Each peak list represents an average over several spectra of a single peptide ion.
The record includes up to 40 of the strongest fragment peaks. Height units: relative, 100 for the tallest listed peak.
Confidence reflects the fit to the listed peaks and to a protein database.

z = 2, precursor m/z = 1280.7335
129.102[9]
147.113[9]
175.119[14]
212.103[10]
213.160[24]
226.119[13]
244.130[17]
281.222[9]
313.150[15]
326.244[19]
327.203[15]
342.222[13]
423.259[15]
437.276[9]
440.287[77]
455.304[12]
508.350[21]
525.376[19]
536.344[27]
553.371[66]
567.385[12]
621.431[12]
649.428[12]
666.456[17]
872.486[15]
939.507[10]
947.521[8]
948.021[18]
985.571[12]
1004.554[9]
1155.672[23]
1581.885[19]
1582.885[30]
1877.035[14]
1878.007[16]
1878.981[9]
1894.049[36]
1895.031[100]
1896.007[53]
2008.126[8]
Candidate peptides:
#1 VLINLLPN[Deamidated]TPETVGIINQQLLEK (confidence 0.90)
Modifications: deamidation on N8
Bond coverage: 10 of 22
From protein: Glyoxylate/hydroxypyruvate reductase A (ghrA, P75913)
Residues: 193-215
Order not fixed by the main ion series: V1-L2, P7-T9, P10-V13, G14-I15, N17-E22
Peak identities:
129.102[9] y1-H2O+
147.113[9] y1+
175.119[14] ?
212.103[10] ?
213.160[24] b2+
226.119[13] ?
244.130[17] ?
281.222[9] ?
313.150[15] ?
326.244[19] b3+
327.203[15] ?
342.222[13] ?
423.259[15] b4-NH3+
437.276[9] ?
440.287[77] b4+
455.304[12] ?
508.350[21] ?
525.376[19] a5+
536.344[27] b5-NH3+
553.371[66] b5+
567.385[12] ?
621.431[12] ?
649.428[12] b6-NH3+
666.456[17] b6+
872.486[15] y7+
939.507[10] ?
947.521[8] ?
948.021[18] ?
985.571[12] y8+
1004.554[9] y18++
1155.672[23] y10+
1581.885[19] y14+
1582.885[30] y14+ isotope
1877.035[14] ?
1878.007[16] ?
1878.981[9] ?
1894.049[36] ?
1895.031[100] y17+
1896.007[53] y17+ isotope
2008.126[8] ?

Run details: The sample derives from Escherichia coli. Fragmentation | HCD.